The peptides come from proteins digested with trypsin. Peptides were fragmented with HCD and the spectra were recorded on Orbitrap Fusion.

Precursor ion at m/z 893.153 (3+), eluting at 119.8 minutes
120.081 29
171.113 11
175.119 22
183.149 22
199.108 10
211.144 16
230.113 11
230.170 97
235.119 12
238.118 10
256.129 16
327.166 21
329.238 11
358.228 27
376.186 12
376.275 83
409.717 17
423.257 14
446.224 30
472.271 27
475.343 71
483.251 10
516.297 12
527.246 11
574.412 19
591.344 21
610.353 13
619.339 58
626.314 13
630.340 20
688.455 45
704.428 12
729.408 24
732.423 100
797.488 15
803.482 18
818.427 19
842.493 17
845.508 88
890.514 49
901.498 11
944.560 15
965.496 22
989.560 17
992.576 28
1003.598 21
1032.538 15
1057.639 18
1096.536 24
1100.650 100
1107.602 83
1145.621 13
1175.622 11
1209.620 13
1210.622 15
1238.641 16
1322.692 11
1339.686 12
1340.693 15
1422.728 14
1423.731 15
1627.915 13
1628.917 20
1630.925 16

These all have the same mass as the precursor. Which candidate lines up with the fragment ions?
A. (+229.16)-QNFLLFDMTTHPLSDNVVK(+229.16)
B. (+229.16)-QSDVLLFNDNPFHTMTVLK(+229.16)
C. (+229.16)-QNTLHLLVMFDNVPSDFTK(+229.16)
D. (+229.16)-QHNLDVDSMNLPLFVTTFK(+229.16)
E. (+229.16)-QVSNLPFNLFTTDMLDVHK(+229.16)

The answer is A. How many b and y ions match? 17 for A, 2 for B, 4 for C, 2 for D and 2 for E.

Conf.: confident, 99%
Fragment matches: {"376.275": "y1", "475.343": "y2", "574.412": "y3", "688.455": "y4", "803.482": "y5", "890.514": "y6", "1003.598": "y7", "1100.650": "y8", "358.228": "b1", "472.271": "b2", "619.339": "b3", "732.423": "b4", "845.508": "b5", "992.576": "b6", "1107.602": "b7", "1238.641": "b8", "1339.686": "b9", "610.353": "y9-H2O++", "1422.728": "b10-H2O", "591.344": "a3", "704.428": "a4", "183.149": "PL-CO internal", "211.144": "PL internal", "235.119": "HP internal", "376.186": "LFD internal", "527.246": "PLSDN internal", "626.314": "PLSDNV internal", "120.081": "immonium F", "230.170": "tag ion", "1340.693": "b9 13C", "1423.731": "b10-H2O 13C"}